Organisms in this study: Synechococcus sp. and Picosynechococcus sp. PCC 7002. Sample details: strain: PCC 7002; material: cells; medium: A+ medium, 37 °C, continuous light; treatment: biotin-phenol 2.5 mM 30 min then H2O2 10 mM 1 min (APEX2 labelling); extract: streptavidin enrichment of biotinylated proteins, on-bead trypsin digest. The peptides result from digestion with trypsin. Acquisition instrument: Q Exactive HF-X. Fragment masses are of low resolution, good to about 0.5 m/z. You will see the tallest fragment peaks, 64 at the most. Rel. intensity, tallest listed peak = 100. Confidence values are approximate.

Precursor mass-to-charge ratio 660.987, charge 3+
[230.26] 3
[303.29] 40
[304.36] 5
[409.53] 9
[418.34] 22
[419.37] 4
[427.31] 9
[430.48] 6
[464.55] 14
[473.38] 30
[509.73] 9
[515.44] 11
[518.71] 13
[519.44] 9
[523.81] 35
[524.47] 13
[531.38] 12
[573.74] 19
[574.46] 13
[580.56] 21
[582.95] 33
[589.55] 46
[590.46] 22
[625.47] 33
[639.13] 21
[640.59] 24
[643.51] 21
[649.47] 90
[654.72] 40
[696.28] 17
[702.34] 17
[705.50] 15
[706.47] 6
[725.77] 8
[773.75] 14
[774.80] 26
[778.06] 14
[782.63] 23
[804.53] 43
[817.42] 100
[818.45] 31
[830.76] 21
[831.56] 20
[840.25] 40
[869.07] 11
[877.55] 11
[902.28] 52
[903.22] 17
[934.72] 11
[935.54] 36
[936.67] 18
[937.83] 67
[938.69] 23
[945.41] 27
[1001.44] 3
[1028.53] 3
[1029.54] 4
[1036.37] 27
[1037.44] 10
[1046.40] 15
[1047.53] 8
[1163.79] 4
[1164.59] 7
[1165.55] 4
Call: VKQAYDVMTQN[Deamidated]GNLDQR (98%)
Modifications: deamidation on N11
Formula: C82H133N25O30S
Calculated monoisotopic mass: 1979.9371 Da
Share of listed intensity explained: 51%
From protein: 2,3-bisphosphoglycerate-independent phosphoglycerate mutase (gpmI, B1XJ47)
Protein positions: 201-217
Annotation: 303.29 y2, 418.34 y3, 531.38 y4, 702.34 y6, 817.42 y7, 945.41 y8, 473.38 y8++, 523.81 y9++, 589.55 y10++, 639.13 y11++, 696.28 y12++, 778.06 y13++, 877.55 y15++, 427.31 b4, 705.50 b6, 804.53 b7, 935.54 b8, 518.71 b9++, 1164.59 b10, 582.95 b10++, 640.59 b11++, 782.63 b14++, 840.25 b15++, 1028.53 y9-H2O, 1029.54 y9-NH3, 419.37 y3 13C, 706.47 b6 13C, 818.45 y7 13C, 936.67 b8 13C, 1165.55 b10 13C